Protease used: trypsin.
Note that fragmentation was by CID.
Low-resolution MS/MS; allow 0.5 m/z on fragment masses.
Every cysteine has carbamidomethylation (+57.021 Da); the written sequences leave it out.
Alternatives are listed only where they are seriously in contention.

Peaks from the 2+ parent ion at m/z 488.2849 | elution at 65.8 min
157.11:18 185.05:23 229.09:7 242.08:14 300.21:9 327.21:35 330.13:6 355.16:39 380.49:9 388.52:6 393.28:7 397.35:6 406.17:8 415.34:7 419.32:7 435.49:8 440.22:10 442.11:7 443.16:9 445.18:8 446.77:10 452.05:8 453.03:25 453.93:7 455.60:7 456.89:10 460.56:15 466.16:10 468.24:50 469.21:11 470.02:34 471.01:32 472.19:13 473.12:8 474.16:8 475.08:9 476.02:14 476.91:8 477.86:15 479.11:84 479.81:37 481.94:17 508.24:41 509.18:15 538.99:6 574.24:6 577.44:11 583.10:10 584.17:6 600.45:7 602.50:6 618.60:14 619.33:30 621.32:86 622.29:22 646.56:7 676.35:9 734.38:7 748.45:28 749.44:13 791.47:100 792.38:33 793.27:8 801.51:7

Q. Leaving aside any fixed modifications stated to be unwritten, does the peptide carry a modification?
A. No modification to report.

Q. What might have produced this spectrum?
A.
  ALGLLDFAR [almost certain]

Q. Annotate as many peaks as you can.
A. 157.11 -> a2; 185.05 -> b2; 229.09 -> y2-NH3; 242.08 -> b3; 355.16 -> b4; 393.28 -> y3; 440.22 -> a5; 468.24 -> b5; 469.21 -> b5 M+1; 479.11 -> precursor-H2O++; 508.24 -> y4; 509.18 -> y4 M+1; 621.32 -> y5; 622.29 -> y5 M+1; 734.38 -> y6; 791.47 -> y7; 792.38 -> y7 M+1; 801.51 -> b8

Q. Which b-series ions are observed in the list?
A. b2, b3, b4, b5 and b8.

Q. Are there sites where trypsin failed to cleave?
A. No, none.

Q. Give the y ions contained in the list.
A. y3, y4, y5, y6 and y7.